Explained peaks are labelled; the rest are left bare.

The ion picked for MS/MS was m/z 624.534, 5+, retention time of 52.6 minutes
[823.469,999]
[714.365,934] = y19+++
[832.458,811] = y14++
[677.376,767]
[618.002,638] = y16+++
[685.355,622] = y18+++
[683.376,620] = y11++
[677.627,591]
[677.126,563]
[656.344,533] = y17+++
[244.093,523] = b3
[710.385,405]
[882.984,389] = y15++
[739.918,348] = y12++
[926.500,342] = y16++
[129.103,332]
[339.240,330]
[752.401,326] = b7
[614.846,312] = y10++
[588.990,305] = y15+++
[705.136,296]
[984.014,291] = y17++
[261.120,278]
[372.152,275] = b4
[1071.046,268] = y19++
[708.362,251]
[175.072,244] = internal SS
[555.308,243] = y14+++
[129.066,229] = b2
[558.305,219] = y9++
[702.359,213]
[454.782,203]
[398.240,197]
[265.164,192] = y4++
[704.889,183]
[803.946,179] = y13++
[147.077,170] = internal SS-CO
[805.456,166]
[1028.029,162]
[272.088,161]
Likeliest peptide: AGDQPLK[Acetyl]IISSDSTGQLHLLMVNETRPR (confidence 0.90); else [Acetyl]-AGDQPLKIISSDSTGQLHLLMVNETRPR (confidence 0.10)
Same sequence; the site is what is uncertain.
Mods: acetylation on K7
Share of listed intensity explained: 60%
Bond coverage: 16 of 27
Source protein: Diphthine methyltransferase (DPH7, Q9BTV6)

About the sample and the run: Organism(s): Homo sapiens. Proteins were digested with trypsin. The data were collected using HCD fragmentation.